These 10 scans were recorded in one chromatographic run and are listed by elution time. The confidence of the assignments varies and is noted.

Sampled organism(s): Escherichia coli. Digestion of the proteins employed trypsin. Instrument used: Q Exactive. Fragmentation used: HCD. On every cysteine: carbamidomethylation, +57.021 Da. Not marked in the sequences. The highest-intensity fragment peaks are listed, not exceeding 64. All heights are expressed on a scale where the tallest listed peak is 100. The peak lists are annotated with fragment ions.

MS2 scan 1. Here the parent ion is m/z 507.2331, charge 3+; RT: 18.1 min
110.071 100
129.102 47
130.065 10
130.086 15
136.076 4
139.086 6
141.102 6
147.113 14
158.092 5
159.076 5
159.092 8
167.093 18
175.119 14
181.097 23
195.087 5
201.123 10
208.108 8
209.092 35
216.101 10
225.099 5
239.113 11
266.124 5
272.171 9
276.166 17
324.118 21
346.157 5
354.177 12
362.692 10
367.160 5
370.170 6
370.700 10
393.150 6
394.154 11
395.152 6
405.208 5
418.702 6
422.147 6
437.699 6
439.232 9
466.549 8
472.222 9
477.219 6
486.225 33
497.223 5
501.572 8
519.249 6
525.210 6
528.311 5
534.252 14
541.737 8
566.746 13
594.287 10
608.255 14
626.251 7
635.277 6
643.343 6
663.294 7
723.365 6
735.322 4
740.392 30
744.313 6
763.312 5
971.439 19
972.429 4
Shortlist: no peptide assigned

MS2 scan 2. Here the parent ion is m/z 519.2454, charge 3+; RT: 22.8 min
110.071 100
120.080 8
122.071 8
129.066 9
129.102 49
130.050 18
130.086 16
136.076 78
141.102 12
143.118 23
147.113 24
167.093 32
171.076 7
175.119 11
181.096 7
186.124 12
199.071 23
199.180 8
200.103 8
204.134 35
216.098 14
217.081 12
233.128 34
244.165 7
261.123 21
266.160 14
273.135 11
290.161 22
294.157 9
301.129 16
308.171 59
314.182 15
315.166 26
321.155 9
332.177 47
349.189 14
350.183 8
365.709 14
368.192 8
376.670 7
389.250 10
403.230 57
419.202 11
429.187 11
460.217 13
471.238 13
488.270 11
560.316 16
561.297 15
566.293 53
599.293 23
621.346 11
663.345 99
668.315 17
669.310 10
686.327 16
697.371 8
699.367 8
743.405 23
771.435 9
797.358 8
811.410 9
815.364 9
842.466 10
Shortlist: not identified

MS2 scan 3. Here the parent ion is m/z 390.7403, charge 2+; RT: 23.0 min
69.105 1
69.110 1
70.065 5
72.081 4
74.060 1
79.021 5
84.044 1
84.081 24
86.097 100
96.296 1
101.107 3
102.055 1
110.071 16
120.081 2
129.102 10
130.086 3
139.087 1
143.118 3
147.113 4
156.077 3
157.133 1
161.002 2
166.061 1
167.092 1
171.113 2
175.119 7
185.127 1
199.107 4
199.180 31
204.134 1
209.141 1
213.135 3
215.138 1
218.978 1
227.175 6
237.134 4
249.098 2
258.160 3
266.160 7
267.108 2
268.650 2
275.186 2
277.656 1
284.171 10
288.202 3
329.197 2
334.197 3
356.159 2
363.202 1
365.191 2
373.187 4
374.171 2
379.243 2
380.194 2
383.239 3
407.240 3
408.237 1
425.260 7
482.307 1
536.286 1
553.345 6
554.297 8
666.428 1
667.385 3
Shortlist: unidentified

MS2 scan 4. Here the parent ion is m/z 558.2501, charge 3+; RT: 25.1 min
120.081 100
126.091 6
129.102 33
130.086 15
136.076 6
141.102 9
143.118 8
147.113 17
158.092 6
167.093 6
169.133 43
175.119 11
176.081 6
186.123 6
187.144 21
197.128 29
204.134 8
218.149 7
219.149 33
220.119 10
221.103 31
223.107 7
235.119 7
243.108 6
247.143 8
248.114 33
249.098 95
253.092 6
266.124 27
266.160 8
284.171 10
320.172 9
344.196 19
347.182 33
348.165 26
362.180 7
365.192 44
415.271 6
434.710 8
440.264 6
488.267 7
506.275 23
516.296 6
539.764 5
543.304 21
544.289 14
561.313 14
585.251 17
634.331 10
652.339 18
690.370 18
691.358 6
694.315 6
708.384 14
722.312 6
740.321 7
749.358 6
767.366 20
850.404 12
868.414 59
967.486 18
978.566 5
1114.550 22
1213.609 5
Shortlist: unidentified

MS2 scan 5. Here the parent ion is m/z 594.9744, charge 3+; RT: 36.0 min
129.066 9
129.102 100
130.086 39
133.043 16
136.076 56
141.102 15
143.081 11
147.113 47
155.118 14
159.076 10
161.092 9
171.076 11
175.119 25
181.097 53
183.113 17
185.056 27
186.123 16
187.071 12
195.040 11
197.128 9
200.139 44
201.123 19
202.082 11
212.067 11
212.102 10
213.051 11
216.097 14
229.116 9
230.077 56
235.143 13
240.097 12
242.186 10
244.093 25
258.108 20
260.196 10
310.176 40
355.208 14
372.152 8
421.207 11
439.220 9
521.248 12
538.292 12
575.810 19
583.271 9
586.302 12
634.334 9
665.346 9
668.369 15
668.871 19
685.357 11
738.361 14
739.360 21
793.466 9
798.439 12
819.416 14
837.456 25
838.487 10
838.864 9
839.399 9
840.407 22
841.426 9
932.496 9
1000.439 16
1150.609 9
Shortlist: none found

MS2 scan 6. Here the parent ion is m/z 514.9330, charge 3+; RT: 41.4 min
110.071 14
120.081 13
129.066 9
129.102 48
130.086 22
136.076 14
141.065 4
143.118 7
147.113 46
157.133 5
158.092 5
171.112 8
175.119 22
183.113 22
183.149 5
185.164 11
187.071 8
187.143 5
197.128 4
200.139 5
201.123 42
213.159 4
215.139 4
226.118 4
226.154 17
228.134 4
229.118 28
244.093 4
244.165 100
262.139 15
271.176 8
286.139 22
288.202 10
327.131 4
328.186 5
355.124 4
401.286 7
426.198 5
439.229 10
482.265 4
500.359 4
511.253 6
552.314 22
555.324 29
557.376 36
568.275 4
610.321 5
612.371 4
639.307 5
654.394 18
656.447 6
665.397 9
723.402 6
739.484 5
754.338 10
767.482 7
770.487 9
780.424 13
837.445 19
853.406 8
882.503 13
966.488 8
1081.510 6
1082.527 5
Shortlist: none found
Seems to contain ions of: AGENVGVLLR (2+), giving b_2 129.066, y_1 175.119, y_2 288.202, y_3 401.286, y_4 500.359, y_5 557.376, y_6 656.447, y_7 770.487

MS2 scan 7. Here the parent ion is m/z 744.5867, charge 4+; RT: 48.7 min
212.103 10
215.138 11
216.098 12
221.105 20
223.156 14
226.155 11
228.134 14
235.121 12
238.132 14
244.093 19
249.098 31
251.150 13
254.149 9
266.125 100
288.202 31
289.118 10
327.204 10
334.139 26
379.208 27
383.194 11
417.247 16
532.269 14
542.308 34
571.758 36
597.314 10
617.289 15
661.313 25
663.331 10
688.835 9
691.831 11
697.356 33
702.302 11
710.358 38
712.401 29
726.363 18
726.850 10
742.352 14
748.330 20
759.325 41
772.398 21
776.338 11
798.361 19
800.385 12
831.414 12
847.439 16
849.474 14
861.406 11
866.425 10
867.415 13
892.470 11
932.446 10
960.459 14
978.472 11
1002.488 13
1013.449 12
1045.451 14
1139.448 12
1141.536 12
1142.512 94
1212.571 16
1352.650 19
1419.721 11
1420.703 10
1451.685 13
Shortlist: unassigned

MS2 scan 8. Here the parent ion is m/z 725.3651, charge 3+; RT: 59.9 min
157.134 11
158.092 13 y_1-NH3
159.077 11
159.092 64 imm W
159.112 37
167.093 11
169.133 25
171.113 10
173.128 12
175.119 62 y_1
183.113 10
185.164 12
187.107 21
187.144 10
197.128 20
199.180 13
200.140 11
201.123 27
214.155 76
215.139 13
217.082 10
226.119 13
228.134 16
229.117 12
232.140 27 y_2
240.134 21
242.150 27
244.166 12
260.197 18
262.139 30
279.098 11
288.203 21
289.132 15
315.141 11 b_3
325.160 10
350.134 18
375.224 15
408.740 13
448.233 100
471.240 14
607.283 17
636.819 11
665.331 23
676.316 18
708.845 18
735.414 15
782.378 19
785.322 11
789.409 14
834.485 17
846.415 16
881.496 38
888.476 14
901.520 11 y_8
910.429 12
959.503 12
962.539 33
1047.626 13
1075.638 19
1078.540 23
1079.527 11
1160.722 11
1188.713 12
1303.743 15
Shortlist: {"GAWQLDEESSAVVVLDKDGR": "25%", "something unlisted": "75%"}

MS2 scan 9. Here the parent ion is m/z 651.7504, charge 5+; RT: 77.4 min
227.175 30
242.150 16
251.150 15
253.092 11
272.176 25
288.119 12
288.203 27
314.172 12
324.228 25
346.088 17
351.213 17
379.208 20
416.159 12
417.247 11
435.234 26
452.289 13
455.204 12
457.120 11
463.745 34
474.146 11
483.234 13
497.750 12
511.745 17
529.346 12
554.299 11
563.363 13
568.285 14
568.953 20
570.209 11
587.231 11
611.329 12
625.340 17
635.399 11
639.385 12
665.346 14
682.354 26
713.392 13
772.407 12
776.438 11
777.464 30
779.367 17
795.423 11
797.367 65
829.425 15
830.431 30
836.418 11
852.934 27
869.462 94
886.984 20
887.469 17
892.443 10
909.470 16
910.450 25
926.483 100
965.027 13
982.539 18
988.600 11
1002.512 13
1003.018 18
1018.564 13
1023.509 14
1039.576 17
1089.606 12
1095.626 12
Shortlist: unknown

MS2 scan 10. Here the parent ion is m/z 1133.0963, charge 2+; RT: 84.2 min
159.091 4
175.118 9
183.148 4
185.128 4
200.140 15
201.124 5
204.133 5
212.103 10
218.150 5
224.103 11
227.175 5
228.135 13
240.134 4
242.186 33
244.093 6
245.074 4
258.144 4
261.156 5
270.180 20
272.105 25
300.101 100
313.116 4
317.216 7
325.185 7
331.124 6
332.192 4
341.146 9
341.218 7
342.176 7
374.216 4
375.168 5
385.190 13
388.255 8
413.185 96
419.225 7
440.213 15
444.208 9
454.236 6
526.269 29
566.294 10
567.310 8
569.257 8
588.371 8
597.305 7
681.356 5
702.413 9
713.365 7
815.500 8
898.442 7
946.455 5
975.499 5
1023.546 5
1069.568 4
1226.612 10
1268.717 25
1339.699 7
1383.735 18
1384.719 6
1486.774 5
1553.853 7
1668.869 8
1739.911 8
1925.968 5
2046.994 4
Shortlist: unassigned